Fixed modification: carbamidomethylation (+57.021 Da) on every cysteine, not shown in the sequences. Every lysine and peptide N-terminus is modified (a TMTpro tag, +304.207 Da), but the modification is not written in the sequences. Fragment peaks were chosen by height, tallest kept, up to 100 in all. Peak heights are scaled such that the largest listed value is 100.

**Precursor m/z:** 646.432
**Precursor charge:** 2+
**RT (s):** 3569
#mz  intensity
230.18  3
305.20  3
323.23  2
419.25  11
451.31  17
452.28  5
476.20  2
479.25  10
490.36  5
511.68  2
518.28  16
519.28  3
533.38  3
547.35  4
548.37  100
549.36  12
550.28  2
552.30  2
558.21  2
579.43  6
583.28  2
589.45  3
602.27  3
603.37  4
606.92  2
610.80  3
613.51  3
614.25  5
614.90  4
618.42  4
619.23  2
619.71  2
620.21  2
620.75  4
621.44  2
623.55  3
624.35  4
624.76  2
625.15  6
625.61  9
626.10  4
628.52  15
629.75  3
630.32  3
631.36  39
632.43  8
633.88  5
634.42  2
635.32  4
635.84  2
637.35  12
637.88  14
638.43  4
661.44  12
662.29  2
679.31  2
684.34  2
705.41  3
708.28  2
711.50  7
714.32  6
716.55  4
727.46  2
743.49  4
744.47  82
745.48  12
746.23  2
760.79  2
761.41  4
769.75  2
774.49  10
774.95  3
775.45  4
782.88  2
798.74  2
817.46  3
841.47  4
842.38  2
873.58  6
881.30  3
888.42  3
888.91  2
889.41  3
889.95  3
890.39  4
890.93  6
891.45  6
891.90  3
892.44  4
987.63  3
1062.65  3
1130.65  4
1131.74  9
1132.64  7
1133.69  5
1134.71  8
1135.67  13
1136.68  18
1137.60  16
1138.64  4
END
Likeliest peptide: AAALLPK
Reliability: 75%
Measured neutral mass: 1290.849 Da
Peak identities: 419.25 (a2) | 451.31 (y1) | 452.28 (y1 13C) | 490.36 (a3) | 518.28 (b3) | 519.28 (b3 13C) | 548.37 (y2) | 549.36 (y2 13C) | 631.36 (b4) | 632.43 (b4 13C) | 637.35 (p-18^2+) | 661.44 (y3) | 662.29 (y3 13C) | 744.47 (b5) | 745.48 (b5 13C) | 774.49 (y4) | 841.47 (b6) | 842.38 (b6 13C)

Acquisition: The sample comes from Homo sapiens. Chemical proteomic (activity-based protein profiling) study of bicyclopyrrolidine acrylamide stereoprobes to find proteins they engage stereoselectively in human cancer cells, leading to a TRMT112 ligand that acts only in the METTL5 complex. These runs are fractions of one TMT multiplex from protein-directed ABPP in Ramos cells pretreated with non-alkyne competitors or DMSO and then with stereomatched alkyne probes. The protein sample was treated with trypsin for digestion. The fragments were produced by CID. Fragment tolerance: 0.5 m/z.